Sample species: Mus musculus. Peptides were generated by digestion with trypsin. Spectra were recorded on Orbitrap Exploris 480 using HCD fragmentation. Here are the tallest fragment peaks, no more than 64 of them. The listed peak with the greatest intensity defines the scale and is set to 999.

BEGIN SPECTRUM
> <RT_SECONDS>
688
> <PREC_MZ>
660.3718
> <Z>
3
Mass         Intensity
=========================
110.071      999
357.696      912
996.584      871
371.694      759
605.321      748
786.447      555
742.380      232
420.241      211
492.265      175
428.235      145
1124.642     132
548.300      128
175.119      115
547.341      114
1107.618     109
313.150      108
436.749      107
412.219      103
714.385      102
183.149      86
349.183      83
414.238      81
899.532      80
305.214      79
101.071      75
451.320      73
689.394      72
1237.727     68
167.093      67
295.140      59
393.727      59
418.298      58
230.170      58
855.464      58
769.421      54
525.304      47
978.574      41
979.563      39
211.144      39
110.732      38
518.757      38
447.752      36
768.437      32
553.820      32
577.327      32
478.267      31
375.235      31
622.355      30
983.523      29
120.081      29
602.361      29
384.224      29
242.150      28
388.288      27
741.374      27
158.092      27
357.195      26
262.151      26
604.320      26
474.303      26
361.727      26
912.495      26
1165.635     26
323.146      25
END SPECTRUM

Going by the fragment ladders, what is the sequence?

Precursor m/z 660.3718, charge 3+, neutral mass 1978.094 Da.

y series, read from the C-terminus, beginning at water plus a proton (19.018):
y1 175.119: +156.101 = R
y2 262.151: +87.032 = S
y3 375.235: +113.084 = L/I
y4 474.303: +99.068 = V
y5 602.361: +128.058 = Q
y6 689.394: +87.033 = S
y7 786.447: +97.053 = P
y8 899.532: +113.085 = L/I
y9 996.584: +97.052 = P
y10 1124.642: +128.058 = Q
y11 1237.727: +113.085 = L/I
The last y ion falls 741.37 short of MH+, which corresponds to a gap of unknown composition

b series, reading in from the N-terminus, initial value a proton (1.007):
b1 420.241: +419.234 = D with the terminal +304.21
b2 548.300: +128.059 = Q
b3 605.321: +57.021 = G
b4 742.380: +137.059 = H
b5 855.464: +113.084 = L/I
b6 983.523: +128.059 = Q

(+304.21)-DQGHLQPLPSQVLSR, calculated mass 1978.092 Da, is the peptide that was matched. These steps cannot tell L from I.

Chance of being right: 99%
Peak labels: imm. Q at 101.071; imm. H at 110.071; y1-NH3+ at 158.092; y1+ at 175.119; internal PL-CO at 183.149; internal PL at 211.144; internal LQ at 242.150; y2+ at 262.151; internal PSQ-H2O at 295.140; whole tag at 305.214; internal PSQ at 313.150; internal QGH at 323.146; b4++ at 371.694; y3+ at 375.235; y7++ at 393.727; internal PSQV at 412.219; b1+ at 420.241; b5++ at 428.235; y4+ at 474.303; b6++ at 492.265; internal PSQVL at 525.304; b2+ at 548.300; y10-H2O++ at 553.820; a3+ at 577.327; y5+ at 602.361; b3+ at 605.321; internal PLPSQV at 622.355; y6+ at 689.394; a4+ at 714.385; b4+ at 742.380; y7-H2O+ at 768.437; y7-NH3+ at 769.421; y7+ at 786.447; b5+ at 855.464; y8+ at 899.532; y9-H2O+ at 978.574; y9-NH3+ at 979.563; b6+ at 983.523; y9+ at 996.584; y10-NH3+ at 1107.618; y10+ at 1124.642; y11+ at 1237.727